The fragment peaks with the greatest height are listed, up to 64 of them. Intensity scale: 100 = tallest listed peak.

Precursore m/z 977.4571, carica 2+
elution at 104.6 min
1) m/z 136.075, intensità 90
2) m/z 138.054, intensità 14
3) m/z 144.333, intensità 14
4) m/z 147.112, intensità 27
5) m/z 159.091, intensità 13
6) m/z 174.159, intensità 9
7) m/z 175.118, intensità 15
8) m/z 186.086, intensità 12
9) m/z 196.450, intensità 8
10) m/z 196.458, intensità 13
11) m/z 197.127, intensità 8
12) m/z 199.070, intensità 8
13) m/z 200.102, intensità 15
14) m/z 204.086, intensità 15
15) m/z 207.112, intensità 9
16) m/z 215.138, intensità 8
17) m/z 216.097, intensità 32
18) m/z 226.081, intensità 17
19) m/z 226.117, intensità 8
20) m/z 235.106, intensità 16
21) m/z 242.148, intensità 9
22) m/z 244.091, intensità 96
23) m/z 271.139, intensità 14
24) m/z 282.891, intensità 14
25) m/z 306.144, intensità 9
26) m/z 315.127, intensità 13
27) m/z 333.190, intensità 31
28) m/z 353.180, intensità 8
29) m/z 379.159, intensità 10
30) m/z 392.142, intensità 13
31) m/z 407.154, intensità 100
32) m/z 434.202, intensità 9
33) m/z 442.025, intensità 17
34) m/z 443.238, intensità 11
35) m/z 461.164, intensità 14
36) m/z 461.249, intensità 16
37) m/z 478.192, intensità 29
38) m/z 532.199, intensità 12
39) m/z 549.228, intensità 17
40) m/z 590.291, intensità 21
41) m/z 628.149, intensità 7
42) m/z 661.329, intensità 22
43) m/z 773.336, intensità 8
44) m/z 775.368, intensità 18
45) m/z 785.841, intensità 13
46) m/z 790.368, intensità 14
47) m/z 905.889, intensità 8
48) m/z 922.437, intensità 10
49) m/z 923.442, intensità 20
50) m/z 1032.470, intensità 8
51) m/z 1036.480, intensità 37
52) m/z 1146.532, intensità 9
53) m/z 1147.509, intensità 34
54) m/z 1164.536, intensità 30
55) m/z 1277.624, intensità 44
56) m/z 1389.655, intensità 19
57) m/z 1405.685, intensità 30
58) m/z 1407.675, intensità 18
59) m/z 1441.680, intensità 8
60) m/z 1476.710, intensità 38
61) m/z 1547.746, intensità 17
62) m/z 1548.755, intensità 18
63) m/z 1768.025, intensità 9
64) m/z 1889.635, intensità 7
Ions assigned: y1 +K = 147.112 | y2 +W = 333.190 | y3 +Q = 461.249 | y4 +E = 590.291 | y5 +A = 661.329 | y6 +N = 775.368 | y7 +F = 922.437 | y8 +N = 1036.480 | y9 +Q = 1164.536 | y10 +L = 1277.624 | y11 +Q = 1405.685 | y12 +A = 1476.710 | y13 +A = 1547.746 | b2 +NE = 244.091 | b3 +Y = 407.154 | b4 +A = 478.192 | b5 +A = 549.228 | b7 +QL = 790.368 | b9 +QN = 1032.470 | y3-H2O = 443.238 | y9-H2O = 1146.532 | y9-NH3 = 1147.509 | b2-H2O = 226.081 | b4-NH3 = 461.164 | b5-NH3 = 532.199 | b7-NH3 = 773.336 | a2 = 216.097 | a3 = 379.159 | int(NA) = 186.086 | int(AQ) = 200.102 | int(YA-CO) = 207.112 | int(YA) = 235.106 | int(QL) = 242.148 | int(AAQ) = 271.139 | int(YAA) = 306.144 | int(NAE) = 315.127 | int(YAAQ) = 434.202 | immonium Y = 136.075 | immonium W = 159.091 | y13 13C = 1548.755
Ranking:
  NEYAAQLQNFNAEQWK (confidence 99%)
Formula: C87H124N24O28
Error: -1.0 ppm
Observed mass: 1952.900 Da
Stretches of unproven order: N1-E2

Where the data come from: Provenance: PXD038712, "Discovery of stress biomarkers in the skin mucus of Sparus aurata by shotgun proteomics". Origin (species): Sparus aurata. Sample details: material: skin mucus; treatment: hypoxia. Proteolysis was carried out with trypsin. Instrument | Q Exactive.